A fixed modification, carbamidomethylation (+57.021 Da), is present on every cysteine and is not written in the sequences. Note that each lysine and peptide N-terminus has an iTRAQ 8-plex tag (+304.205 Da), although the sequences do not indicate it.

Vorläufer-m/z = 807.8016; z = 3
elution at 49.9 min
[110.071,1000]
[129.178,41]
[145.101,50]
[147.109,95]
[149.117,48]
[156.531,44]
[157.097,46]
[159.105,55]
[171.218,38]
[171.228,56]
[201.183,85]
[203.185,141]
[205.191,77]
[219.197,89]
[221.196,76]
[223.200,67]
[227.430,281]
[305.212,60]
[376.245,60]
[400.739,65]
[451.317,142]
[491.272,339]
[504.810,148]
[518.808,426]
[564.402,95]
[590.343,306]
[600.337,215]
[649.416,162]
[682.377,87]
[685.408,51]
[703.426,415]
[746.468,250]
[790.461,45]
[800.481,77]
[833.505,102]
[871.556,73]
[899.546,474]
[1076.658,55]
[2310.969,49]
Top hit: ADVIPVHYYLISPPTK 99%
Calculated monoisotopic mass: 2420.3929 Da; Matched intensity: 69%; Cleavages seen: 12 of 15; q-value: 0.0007; Precursor neutral mass: 2420.383 Da; Residues the ladder does not order: Y9-I11, P14-T15
What each peak is:
451.317  y1
649.416  y3
746.468  y4
833.505  y5
376.245  b1
491.272  b2
590.343  b3
703.426  b4
800.481  b5
899.546  b6
518.808  b7++
600.337  b8++
685.408  b4-H2O
871.556  a6
110.071  immonium H
305.212  cleaved tag

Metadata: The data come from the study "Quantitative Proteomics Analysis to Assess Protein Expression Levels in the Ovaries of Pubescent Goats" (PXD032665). In terms of species, the sample is from Capra hircus. Recorded for this sample: strain: Anhui white goat; material: ovary; itraq mix: prepubertal and pubertal ovaries. Protease: trypsin. Instrument: Q Exactive HF.